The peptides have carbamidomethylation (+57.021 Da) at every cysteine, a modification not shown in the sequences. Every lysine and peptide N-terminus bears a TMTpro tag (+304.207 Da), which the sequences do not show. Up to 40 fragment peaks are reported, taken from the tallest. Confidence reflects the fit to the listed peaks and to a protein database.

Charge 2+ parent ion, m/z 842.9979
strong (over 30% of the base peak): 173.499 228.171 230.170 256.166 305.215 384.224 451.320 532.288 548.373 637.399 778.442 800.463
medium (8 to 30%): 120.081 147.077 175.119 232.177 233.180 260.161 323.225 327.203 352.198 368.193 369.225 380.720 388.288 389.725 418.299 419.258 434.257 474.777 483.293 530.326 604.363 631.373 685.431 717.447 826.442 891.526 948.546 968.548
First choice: LGELPADHPK, 0.99
Chemical formula: C64[13C]14H127N15[15N]4O21; Calculated mass: 1683.9805 Da; Mass error: +0.4 ppm; Intensity explained: 34%; Cleavages seen: 7 of 9; Protein: Serine/threonine-protein kinase N1 (Pkn1, Q63433); Residues: 278-287; Neutral mass: 1683.981 Da
Marked peaks: [(451.320, "y1"), (800.463, "y4"), (548.373, "y2"), (305.215, "intact tag"), (418.299, "b1"), (717.447, "b4"), (604.363, "b3"), (968.548, "y6"), (685.431, "y3")]

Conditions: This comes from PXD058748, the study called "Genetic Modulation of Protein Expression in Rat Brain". Sample species: Rattus norvegicus. Sample conditions: material: whole brain. Peptides were produced with trypsin as the protease. Fragmentation by HCD; spectra measured on Orbitrap Fusion.